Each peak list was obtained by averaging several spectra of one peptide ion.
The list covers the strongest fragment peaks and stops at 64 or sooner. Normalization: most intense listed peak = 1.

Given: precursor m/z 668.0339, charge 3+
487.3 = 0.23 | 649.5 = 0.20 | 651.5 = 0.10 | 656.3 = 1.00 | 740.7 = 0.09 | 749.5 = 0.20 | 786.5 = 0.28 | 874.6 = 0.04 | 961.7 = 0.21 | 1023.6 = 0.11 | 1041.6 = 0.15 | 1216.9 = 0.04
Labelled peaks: y5 487.3, y8 786.5, y11 1041.6, b7 874.6, b8 961.7, b11 1216.9, y11-H2O 1023.6, y17-H2O++ 740.7, y17++ or b14-H2O++ 749.5
Best match: (itraq8)-TVAAVAGSPGTPTTPGSAR [0.90]
Mods: an iTRAQ 8-plex tag on the N-terminus
Chemical formula: C78[13C]7H144N25[15N]O29
Monoisotopic mass: 2001.0798 Da
Organism: Arabidopsis thaliana

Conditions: The specimen is from Arabidopsis thaliana. Fragmentation by CID. Fragment m/z values are accurate only to about 0.5.